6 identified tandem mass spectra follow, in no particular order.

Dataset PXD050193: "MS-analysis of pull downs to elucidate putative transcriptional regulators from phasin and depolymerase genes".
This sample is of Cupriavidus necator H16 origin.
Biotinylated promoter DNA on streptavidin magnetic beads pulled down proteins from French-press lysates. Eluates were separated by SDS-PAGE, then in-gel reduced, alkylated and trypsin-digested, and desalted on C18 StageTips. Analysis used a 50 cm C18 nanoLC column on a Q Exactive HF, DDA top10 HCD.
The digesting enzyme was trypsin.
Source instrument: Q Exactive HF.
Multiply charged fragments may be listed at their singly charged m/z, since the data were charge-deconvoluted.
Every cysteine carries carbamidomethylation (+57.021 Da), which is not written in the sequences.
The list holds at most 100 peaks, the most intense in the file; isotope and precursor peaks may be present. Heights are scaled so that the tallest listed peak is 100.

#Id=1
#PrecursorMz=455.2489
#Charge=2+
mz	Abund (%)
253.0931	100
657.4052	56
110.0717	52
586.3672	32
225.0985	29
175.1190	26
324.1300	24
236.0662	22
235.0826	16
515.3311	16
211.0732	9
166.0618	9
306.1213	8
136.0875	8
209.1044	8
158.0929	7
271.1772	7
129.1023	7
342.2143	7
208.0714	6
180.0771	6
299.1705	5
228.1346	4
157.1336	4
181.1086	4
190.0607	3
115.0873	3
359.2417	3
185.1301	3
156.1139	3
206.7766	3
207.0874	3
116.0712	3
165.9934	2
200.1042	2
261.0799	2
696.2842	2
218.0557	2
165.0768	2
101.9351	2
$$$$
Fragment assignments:
y1	175.1190
y3	359.2417
y5	515.3311
y6	586.3672
y7	657.4052
b2	253.0931
b3	324.1300
y1-NH3	158.0929
y2-NH3	271.1772
y3-NH3	342.2143
b2-H2O	235.0826
b3-H2O	306.1213
a2	225.0985
internal AL-CO	157.1336
internal HA-CO	181.1086
internal AL	185.1301
internal AAG	200.1042
internal HA	209.1044
internal AGV	228.1346
internal AAGV	299.1705
H immonium	110.0717
Peptide: DHAAGVALR
Certainty: high, 99%
Mods: none | Calculated mass: 908.4828 Da | Bond coverage: 5 of 8 | From protein: Alkyl hydroperoxide reductase C (H16_A1460, Q0KBM6) | Position in protein: 122-130 | Observed mass: 908.483 Da

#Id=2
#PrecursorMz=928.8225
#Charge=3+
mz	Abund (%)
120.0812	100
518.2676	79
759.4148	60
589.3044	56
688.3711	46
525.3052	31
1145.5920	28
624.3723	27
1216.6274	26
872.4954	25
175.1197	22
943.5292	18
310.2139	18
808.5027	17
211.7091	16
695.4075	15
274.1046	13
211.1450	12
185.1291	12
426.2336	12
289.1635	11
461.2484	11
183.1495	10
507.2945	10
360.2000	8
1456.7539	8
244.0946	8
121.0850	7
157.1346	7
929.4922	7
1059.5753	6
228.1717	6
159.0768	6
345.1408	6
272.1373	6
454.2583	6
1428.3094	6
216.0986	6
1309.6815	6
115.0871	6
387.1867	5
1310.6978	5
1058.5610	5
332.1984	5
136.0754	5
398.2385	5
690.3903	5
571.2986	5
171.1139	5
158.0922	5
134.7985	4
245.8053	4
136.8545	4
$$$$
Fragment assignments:
y1	175.1197
y2	289.1635
y3	360.2000
y4	461.2484
y5	518.2676
y6	589.3044
y7	688.3711
y8	759.4148
y9	872.4954
y10	943.5292
y11	1058.5610
y12	1145.5920
y13	1216.6274
b3	216.0986
b5	426.2336
b6	525.3052
b7	624.3723
b8	695.4075
b9	808.5027
y1-NH3	158.0922
y2-NH3	272.1373
y6-H2O	571.2986
b6-H2O	507.2945
a5	398.2385
internal AL-CO	157.1346
internal AS	159.0768
internal VA	171.1139
internal PL-CO	183.1495
internal AL	185.1291
internal PL	211.1450
internal EN	244.0946
internal ASD	274.1046
internal PLV	310.2139
internal AFL	332.1984
internal ASDA	345.1408
internal LASD	387.1867
F immonium	120.0812
F immonium M+1	121.0850
Peptide: AGSPLVVALGENEAFLASDALAVAGTANR
Certainty: high, 99%
Mods: none | Calculated mass: 2783.4454 Da | Bond coverage: 19 of 28 | From protein: Glutamine--fructose-6-phosphate aminotransferase [isomerizing] (glmS, Q0KF06) | Position in protein: 180-208 | Observed mass: 2783.446 Da

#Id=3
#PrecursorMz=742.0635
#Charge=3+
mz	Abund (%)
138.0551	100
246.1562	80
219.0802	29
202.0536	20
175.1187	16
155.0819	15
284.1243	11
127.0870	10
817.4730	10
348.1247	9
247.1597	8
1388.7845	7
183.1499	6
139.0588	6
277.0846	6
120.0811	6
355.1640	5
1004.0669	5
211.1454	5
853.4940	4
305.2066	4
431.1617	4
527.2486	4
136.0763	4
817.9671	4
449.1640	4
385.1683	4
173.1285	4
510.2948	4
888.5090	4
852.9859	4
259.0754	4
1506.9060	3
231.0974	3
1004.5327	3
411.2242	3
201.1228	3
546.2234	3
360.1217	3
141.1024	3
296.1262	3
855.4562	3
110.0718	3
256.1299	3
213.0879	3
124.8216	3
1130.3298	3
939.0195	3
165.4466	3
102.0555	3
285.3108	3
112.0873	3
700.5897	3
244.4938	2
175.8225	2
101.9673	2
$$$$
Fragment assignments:
y1	175.1187
y2	246.1562
y15++	817.4730
y16++	852.9859
y17++	888.5090
y18++	939.0195
b2	219.0802
b3	348.1247
b4	449.1640
b2-CH4SO	155.0819
b3-CH4SO	284.1243
b4-CH4SO	385.1683
b4-H2O	431.1617
b6-CH4SO	527.2486
internal PLAE	411.2242
internal PLAEV	510.2948
E immonium	102.0555
R-NH3 immonium	112.0873
y2 M+1	247.1597
y16++ M+1	853.4940
Peptide: AM(ox)ETAAPLAEVLGLQVRPDAR
Certainty: fairly high, 90%
Mods: oxidation on M2 | Calculated mass: 2223.1682 Da | Bond coverage: 7 of 20 | From protein: Histidine phosphatase family protein (pgam2, Q0KEC8) | Position in protein: 70-90 | Observed mass: 2223.169 Da

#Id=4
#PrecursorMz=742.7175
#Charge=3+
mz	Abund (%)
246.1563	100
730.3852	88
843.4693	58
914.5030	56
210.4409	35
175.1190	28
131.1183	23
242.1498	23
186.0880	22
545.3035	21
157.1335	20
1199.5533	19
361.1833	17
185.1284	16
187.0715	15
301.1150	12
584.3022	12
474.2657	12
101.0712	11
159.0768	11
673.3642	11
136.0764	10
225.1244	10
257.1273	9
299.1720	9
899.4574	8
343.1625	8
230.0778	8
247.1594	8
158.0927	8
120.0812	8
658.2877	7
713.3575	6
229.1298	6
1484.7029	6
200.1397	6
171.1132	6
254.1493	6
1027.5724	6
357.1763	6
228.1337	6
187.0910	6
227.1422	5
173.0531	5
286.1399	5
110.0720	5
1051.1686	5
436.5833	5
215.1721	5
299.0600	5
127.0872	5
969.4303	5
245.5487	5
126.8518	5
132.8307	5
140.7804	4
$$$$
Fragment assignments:
y1	175.1190
y2	246.1563
y3	361.1833
y4	474.2657
y5	545.3035
y6	673.3642
y7	730.3852
y8	843.4693
y9	914.5030
b2	242.1498
b3	357.1763
b6	584.3022
b12	1199.5533
y1-NH3	158.0927
y2-NH3	229.1298
y7-NH3	713.3575
b2-NH3	225.1244
internal LA-CO	157.1335
internal DA-CO	159.0768
internal GL	171.1132
internal LA	185.1284
internal AN	186.0880
internal DA	187.0715
internal NL-CO	200.1397
internal NL	228.1337
internal DGG	230.0778
internal GLD	286.1399
internal ANL	299.1720
internal QDG	301.1150
internal DGGL	343.1625
Q immonium	101.0712
internal AN M+1	187.0910
y2 M+1	247.1594
Peptide: LQDGGLDTVDANLALGQAIDAR
Certainty: high, 99%
Mods: none | Calculated mass: 2225.1288 Da | Bond coverage: 13 of 21 | From protein: GTP cyclohydrolase-2 (ribA, Q0K0W1) | Position in protein: 110-131 | Observed mass: 2225.131 Da

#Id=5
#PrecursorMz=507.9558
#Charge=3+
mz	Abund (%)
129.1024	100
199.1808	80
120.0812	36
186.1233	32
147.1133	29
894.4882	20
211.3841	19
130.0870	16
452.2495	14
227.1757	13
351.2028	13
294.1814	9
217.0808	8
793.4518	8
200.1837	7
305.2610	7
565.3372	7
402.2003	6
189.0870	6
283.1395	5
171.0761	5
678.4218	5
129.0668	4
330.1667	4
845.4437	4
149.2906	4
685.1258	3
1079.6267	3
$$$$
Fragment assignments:
y1	147.1133
y2	294.1814
y3	351.2028
y4	452.2495
y5	565.3372
y6	678.4218
y7	793.4518
y8	894.4882
y10	1079.6267
b2	227.1757
y1-H2O	129.1024
y1-NH3	130.0870
a2	199.1808
internal GK	186.1233
internal TD-CO	189.0870
internal TD	217.0808
internal LTD	330.1667
internal TDGK	402.2003
F immonium	120.0812
a2 M+1	200.1837
Peptide: LLTDGKTDLLTGFK
Certainty: high, 99%
Mods: none | Calculated mass: 1520.8450 Da | Bond coverage: 10 of 13 | From protein: DNA topoisomerase (topB, Q0K5G1) | Position in protein: 780-793 | Observed mass: 1520.846 Da

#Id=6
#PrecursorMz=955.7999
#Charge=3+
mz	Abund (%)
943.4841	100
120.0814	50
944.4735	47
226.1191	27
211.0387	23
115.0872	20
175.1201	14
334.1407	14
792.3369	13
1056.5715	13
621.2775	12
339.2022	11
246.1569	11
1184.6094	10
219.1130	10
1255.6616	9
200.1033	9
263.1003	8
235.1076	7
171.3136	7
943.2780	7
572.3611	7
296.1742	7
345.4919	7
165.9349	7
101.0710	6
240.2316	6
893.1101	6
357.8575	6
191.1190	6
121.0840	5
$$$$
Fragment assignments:
y1	175.1201
y2	246.1569
y6	572.3611
y9	943.4841
y10	1056.5715
y11	1184.6094
y12	1255.6616
b5	621.2775
b7	792.3369
internal AF-CO	191.1190
internal AQ	200.1033
internal AF	219.1130
internal PQ	226.1191
internal AFD	334.1407
internal PQL	339.2022
Q immonium	101.0710
F immonium	120.0814
F immonium M+1	121.0840
Peptide: LM(ox)M(ox)NVGNPQLAFDFAQIPNCGVGLAR
Certainty: fairly high, 90%
Mods: oxidation on M2 and oxidation on M3 | Calculated mass: 2864.3772 Da | Bond coverage: 9 of 25 | From protein: Phosphoenolpyruvate synthase (ppsA, Q0KA33) | Position in protein: 489-514 | Observed mass: 2864.378 Da